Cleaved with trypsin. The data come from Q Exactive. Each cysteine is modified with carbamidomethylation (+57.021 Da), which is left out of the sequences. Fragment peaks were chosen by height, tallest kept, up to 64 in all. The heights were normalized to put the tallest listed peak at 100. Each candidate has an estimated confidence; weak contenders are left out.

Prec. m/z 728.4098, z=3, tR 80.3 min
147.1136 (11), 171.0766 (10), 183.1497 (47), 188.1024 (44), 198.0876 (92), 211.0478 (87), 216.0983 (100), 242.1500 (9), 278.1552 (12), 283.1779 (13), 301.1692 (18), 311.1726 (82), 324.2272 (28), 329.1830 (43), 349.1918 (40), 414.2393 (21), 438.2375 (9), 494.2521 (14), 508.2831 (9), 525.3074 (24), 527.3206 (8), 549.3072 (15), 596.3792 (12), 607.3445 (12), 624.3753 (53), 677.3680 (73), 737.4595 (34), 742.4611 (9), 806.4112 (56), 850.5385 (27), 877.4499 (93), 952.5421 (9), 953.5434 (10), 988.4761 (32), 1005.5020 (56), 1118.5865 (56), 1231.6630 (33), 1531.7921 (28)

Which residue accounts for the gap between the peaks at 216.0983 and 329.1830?
The residue mass of leucine or isoleucine (L/I) is 113.0841, which matches the gap of 113.0847.

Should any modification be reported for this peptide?
No, nothing to report.

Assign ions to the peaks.
147.1136 (y1 +K), 278.1552 (y2 +M), 349.1918 (y3 +A), 549.3072 (y5 +SL), 677.3680 (y7 +GA), 806.4112 (y8 +E), 877.4499 (y9 +A), 1005.5020 (y10 +Q), 1118.5865 (y11 +L), 1231.6630 (y12 +L), 1531.7921 (y15 +SNV), 216.0983 (b2 +NT), 329.1830 (b3 +I), 952.5421 (b9), 988.4761 (y10-NH3), 494.2521 (y10-H2O²⁺), 607.3445 (y12-H2O²⁺), 198.0876 (b2-H2O), 311.1726 (b3-H2O), 188.1024 (a2), 242.1500 (internal-LQ), 324.2272 (internal-IPI), 414.2393 (internal-LSNV), 525.3074 (internal-PILSN), 624.3753 (internal-PILSNV), 953.5434 (b9 isotope)

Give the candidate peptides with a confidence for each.
NTIPILSNVLLQAEGASLAMK
Match probability: 99%

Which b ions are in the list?
b2, b3 and b9.

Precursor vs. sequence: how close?
Error in ppm: +2.0 (calculated m/z 728.4083).

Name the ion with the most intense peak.
Ion: b2. m/z: 216.0983. Corresponds to the first 2 residues (NT), charge 1+.

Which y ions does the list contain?
y1, y2, y3, y5, y7, y8, y9, y10, y11, y12 and y15.